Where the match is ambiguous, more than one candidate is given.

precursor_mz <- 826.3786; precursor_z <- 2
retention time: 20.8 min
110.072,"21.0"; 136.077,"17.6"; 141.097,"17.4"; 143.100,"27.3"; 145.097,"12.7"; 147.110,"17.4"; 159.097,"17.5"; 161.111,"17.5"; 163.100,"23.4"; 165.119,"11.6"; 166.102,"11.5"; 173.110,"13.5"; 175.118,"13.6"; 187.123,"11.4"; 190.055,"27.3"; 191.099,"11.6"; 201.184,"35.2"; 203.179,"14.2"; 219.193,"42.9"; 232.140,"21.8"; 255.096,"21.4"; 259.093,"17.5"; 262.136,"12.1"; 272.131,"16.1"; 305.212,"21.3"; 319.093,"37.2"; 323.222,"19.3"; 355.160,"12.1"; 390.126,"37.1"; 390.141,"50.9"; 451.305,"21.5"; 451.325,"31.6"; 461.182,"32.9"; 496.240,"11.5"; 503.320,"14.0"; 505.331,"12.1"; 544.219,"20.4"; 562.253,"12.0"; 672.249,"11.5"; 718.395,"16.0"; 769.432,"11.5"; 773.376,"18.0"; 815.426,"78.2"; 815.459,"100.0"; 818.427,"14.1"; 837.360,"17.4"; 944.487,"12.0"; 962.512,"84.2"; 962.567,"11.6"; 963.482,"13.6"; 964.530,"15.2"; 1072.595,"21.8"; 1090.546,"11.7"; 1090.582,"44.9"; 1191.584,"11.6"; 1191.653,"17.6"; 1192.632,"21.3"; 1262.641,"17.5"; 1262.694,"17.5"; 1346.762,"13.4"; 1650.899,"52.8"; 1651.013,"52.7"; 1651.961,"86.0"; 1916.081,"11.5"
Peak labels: 175.118 [y1] | 190.055 [b1] | 232.140 [y2] | 255.096 [b2-CH4SO] | 319.093 [b2] | 390.126 [b3] | 718.395 [y8] | 815.426 [y9] | 837.360 [b7] | 944.487 [y10-H2O] | 962.512 [y10] | 1090.582 [y11] | 1262.641 [y13]
Call: (ac)-M(ox)EAATQFPGSAGTLGR (very strong)
Monoisotopic mass: 1650.7672 Da | Intensity explained: 27% | Cleavages seen: 9 of 15 | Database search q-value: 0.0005 | Observed mass: 1650.743 Da | Order not fixed by the main ion series: A4-T5, G9-L14

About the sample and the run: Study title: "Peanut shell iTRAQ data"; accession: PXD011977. The sample is from Arachis hypogaea. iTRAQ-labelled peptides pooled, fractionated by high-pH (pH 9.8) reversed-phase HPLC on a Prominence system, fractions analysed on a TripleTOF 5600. Sample conditions: run type: fraction series; material: shell; extract: high-pH reversed-phase peptide fraction; itraq channels: mixed treatment conditions. The digesting enzyme was trypsin. Acquisition was done on TripleTOF 5600.